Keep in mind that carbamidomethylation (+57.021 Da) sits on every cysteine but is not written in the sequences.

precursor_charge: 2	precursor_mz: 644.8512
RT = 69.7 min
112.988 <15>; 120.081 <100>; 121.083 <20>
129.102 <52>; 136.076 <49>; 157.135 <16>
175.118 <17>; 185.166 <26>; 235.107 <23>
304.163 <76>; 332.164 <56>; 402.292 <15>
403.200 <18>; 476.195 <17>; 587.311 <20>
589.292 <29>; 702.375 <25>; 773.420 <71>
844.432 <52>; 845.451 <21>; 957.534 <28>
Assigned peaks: 175.118 -> y(1) +R, 304.163 -> y(2) +E, 589.292 -> y(5) +IGD, 702.375 -> y(6) +I, 773.420 -> y(7) +A, 957.534 -> y(9) +LA, 332.164 -> b(3) +IAM(+15.99), 587.311 -> b(6) +LAA, 157.135 -> a(2), 403.200 -> internal-AM(+15.99)LA
Top hit: IAM(+15.99)LAAIIGDER
Reliability: 0.99
Modifications: oxidation on M3
Molecular formula: C55H97N15O18S
Calculated monoisotopic mass: 1287.6857 Da
Share of listed intensity explained: 48%
Cleavages seen: 6 of 11
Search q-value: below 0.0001
Protein match: DNA topoisomerase 4 subunit A (parC, P72525)
Protein's organism: Streptococcus pneumoniae
Measured neutral mass: 1287.688 Da

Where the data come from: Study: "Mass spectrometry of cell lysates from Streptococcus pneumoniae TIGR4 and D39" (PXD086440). Organisms in this study: Streptococcus pneumoniae TIGR4 and Streptococcus pneumoniae D39. Sample details: strain: TIGR4; genotype: wild type; material: cell lysate; extract: size-exclusion fractions 4-5, >10 kDa, SDS-PAGE band. Enzymatic digestion was performed using trypsin. These spectra were measured on Q Exactive HF.